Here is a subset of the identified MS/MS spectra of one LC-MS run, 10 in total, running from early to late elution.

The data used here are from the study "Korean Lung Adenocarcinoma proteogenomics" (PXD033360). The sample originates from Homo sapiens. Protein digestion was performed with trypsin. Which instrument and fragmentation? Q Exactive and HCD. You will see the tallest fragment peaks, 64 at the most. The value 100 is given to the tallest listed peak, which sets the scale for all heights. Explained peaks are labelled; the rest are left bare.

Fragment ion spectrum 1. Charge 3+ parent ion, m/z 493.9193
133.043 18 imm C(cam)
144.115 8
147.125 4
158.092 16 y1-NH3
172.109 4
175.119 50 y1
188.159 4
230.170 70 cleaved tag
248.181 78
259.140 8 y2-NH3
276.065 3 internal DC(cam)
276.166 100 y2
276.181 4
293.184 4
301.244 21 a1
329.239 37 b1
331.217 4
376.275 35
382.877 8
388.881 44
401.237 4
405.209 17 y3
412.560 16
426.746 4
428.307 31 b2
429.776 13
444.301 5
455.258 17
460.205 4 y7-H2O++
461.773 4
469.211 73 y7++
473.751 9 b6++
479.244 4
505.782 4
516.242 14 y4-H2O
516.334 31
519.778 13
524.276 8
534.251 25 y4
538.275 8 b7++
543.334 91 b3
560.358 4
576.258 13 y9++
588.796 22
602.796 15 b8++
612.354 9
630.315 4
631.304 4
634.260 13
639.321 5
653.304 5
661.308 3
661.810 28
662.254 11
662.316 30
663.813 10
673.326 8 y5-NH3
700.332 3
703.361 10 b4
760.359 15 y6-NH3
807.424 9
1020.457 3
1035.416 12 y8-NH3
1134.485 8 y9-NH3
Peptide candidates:
  (tmt)-VVDC(cam)SREETR | 0.99
Modified residues: a TMT 6/10/11-plex tag on the N-terminus and carbamidomethylation on C4 | Formula: C56[13C]4H103N18[15N]O22S | Matched intensity: 58% | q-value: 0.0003

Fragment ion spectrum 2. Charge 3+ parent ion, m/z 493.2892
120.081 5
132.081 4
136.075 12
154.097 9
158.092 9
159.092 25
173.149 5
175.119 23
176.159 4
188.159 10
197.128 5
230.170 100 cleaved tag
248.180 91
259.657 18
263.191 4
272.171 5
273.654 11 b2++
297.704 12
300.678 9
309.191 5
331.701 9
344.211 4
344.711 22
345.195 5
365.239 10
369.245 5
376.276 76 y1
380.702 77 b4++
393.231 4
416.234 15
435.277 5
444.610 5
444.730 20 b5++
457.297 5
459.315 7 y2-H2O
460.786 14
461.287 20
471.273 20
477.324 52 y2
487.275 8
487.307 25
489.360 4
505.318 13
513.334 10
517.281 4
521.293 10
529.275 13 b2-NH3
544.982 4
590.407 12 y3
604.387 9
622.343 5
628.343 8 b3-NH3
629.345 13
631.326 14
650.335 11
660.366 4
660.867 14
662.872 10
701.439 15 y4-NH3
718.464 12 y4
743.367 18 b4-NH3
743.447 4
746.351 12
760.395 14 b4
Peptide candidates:
  (tmt)-RC(cam)VDQLTK(tmt) | 0.99
Modified residues: a TMT 6/10/11-plex tag on the N-terminus, carbamidomethylation on C2 and a TMT 6/10/11-plex tag on K8 | Formula: C57[13C]8H114N16[15N]2O18S | Matched intensity: 43% | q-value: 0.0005

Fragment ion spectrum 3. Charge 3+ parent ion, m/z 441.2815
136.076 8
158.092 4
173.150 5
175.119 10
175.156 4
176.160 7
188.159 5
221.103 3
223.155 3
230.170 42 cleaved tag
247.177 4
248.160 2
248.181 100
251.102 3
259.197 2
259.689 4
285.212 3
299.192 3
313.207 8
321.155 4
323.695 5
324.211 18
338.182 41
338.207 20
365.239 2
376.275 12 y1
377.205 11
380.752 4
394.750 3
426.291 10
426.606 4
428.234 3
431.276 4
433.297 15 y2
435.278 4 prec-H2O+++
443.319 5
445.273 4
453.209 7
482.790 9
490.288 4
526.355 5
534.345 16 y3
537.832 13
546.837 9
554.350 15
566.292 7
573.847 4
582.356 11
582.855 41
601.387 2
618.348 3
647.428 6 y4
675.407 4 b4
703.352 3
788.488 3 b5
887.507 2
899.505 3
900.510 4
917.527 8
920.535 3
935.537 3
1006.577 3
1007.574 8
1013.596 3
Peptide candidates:
  (tmt)-QGFLLTGK(tmt) | 0.90
Modified residues: a TMT 6/10/11-plex tag on the N-terminus and a TMT 6/10/11-plex tag on K8 | Formula: C56[13C]8H106N12[15N]2O15 | Matched intensity: 17% | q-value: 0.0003
Apparently also in the isolation window: (tmt)-M(ox)LQHIDYR (3+), giving 175.119 is y1, 338.182 is y2, 453.209 is y3, 490.288 is b2, 566.292 is y4, 618.348 is b3, 703.352 is y5

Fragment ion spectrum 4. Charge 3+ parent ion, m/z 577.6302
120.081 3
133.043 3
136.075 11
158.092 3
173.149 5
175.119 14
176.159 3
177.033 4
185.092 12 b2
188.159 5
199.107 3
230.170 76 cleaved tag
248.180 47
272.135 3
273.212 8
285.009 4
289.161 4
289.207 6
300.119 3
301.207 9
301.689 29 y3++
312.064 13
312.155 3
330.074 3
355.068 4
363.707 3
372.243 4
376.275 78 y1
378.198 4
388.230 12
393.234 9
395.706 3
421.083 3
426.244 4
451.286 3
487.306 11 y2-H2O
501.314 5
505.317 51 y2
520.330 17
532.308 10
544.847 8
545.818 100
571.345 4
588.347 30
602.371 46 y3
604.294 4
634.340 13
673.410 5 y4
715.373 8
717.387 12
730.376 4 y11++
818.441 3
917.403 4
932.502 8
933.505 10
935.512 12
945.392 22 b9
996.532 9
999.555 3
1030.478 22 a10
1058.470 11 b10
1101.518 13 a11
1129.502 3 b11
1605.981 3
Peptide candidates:
  (ac)-AASDTERDGLAPEK(tmt) | 0.99
Modified residues: acetylation on the N-terminus and a TMT 6/10/11-plex tag on K14 | Formula: C69[13C]4H120N19[15N]O28 | Matched intensity: 45% | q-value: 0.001

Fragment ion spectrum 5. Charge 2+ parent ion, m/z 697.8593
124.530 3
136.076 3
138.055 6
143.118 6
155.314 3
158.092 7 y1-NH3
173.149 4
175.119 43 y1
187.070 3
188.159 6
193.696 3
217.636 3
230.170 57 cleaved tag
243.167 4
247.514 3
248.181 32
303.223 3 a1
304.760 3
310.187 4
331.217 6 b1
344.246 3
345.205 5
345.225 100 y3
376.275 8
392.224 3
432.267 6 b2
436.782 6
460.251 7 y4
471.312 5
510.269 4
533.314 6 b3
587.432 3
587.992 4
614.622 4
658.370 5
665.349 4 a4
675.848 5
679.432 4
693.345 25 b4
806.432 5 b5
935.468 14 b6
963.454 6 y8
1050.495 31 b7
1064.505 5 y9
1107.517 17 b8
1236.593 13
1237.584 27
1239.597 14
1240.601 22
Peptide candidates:
  (tmt)-TTTC(cam)LEDGIR | 0.99
Modified residues: a TMT 6/10/11-plex tag on the N-terminus and carbamidomethylation on C4 | Formula: C54[13C]4H100N15[15N]O21S | Matched intensity: 61% | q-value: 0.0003

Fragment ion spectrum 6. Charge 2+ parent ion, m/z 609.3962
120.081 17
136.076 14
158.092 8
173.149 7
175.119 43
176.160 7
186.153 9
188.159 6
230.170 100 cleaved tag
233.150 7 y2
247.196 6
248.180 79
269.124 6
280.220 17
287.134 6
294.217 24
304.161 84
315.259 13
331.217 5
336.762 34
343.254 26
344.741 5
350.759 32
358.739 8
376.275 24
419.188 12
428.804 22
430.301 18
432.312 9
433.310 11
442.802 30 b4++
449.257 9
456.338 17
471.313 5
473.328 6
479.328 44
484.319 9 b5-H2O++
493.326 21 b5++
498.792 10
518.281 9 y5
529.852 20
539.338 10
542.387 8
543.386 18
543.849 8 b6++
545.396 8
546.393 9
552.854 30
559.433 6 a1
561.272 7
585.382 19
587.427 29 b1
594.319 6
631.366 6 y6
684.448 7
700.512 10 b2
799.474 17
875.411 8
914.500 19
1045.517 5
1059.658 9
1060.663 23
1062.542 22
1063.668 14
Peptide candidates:
  (tmt)-K(tmt)LPSTTL | 0.90
Modified residues: a TMT 6/10/11-plex tag on the N-terminus and a TMT 6/10/11-plex tag on K1 | Formula: C50[13C]8H102N10[15N]2O15 | Matched intensity: 21% | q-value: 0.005

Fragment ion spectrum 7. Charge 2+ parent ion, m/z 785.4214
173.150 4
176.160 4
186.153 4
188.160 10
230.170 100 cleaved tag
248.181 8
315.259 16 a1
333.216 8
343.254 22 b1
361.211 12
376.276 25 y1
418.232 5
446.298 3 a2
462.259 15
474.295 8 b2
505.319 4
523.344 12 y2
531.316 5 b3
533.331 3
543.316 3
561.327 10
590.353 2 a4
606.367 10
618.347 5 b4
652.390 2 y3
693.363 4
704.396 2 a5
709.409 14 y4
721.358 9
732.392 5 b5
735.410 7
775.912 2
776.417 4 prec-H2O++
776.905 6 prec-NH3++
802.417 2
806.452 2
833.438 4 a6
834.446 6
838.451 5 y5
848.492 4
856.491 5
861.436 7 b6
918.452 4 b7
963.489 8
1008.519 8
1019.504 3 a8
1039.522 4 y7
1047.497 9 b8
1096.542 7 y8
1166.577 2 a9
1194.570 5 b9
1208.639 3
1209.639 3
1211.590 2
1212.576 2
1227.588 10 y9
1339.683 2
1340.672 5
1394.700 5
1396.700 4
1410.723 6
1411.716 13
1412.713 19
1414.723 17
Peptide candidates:
  (tmt)-LMGSNEGEFK(tmt) | 0.99
Modified residues: a TMT 6/10/11-plex tag on the N-terminus and a TMT 6/10/11-plex tag on K10 | Formula: C63[13C]8H114N14[15N]2O21S | Matched intensity: 55% | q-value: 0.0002

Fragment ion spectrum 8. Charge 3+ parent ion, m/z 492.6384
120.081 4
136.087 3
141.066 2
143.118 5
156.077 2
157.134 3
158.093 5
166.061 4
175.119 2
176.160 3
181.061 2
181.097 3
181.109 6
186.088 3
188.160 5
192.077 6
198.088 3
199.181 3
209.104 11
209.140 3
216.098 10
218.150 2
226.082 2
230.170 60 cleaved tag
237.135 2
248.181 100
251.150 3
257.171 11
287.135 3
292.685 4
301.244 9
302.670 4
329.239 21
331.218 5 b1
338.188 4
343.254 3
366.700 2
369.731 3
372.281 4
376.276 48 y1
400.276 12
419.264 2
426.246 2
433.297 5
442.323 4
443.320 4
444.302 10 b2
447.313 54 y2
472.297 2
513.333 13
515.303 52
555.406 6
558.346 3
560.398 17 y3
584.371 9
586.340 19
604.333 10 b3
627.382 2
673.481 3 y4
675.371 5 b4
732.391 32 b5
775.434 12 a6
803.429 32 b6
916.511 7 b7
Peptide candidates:
  (tmt)-TIC(cam)AGALIAK(tmt) | 0.99
Modified residues: a TMT 6/10/11-plex tag on the N-terminus, carbamidomethylation on C3 and a TMT 6/10/11-plex tag on K10 | Formula: C60[13C]8H120N14[15N]2O17S | Matched intensity: 42% | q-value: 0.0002

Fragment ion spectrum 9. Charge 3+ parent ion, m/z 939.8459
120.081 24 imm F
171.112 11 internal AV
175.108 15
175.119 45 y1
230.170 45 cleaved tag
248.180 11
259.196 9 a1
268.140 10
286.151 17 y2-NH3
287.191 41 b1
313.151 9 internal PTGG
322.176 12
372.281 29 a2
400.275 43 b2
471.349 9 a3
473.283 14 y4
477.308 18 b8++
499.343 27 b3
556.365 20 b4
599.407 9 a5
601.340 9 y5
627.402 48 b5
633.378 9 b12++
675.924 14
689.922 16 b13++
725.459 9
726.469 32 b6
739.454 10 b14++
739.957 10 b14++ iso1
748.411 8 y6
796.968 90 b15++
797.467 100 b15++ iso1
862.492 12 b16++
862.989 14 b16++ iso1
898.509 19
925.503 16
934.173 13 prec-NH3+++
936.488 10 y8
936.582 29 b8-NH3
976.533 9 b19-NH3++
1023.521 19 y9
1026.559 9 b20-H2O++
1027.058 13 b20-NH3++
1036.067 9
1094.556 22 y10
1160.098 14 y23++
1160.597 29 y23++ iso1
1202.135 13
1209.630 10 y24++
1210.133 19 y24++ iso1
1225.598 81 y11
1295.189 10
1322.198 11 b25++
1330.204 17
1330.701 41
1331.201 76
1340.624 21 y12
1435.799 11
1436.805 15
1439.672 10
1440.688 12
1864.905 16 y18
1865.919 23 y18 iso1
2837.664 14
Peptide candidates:
  (tmt)-GLVGAVARPTGGIVDMASSTFQGIQR | 0.99
Modified residues: a TMT 6/10/11-plex tag on the N-terminus | Formula: C119[13C]4H206N35[15N]O37S | Matched intensity: 76% | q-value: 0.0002

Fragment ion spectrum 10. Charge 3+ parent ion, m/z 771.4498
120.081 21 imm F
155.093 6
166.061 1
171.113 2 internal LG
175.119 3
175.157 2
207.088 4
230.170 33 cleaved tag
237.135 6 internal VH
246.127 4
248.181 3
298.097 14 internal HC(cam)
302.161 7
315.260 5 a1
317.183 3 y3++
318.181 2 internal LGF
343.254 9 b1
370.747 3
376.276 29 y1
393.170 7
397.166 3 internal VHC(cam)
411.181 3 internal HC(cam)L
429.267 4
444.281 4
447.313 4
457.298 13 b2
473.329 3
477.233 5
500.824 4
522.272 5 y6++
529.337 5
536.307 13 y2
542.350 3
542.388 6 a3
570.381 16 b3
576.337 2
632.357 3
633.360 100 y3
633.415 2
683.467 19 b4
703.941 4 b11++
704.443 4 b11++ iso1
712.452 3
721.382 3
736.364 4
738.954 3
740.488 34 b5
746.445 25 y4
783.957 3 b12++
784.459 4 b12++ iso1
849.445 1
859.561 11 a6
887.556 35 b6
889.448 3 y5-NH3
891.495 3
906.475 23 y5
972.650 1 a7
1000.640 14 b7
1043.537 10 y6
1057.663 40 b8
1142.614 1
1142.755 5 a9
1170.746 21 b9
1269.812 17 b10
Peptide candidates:
  (tmt)-INLLGFLGLVHC(cam)LPC(cam)K(tmt) | 0.99
Modified residues: a TMT 6/10/11-plex tag on the N-terminus, carbamidomethylation on C12, carbamidomethylation on C15 and a TMT 6/10/11-plex tag on K16 | Formula: C101[13C]8H180N24[15N]2O24S2 | Matched intensity: 85% | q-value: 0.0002